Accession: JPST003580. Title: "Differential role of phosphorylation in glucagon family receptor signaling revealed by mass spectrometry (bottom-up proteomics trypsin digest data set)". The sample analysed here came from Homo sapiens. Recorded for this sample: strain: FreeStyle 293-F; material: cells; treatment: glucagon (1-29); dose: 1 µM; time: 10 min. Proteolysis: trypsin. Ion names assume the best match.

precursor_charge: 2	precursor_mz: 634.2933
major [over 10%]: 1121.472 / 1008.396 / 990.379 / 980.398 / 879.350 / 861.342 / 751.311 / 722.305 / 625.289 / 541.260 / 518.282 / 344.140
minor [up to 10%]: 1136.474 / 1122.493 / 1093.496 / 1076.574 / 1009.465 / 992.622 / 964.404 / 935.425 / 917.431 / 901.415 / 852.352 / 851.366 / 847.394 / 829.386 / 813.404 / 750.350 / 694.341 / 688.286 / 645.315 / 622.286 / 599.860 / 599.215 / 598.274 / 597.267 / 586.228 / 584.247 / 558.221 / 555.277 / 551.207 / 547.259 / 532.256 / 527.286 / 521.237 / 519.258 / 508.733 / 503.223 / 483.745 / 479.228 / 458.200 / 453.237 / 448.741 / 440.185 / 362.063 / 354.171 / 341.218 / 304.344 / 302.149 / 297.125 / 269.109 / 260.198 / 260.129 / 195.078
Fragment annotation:
y2 260.20
y4 518.28
y7++ 483.75
y8++ 541.26
b3 458.20
b6 879.35
b6++ 440.19
b7 1008.40
b8 1121.47
y8-H2O++ 532.26
b6-H2O 861.34
b7-H2O 990.38
a7 980.40
precursor-H2O++ 625.29
Candidate: [+57.0215]-EDRYEEEIK
P(correct): 0.60
Not ruled out: E[+57.0215]DRYEEEIK (prob. 0.25)
Source protein: Tropomyosin alpha-1 chain (TPM1, P09493)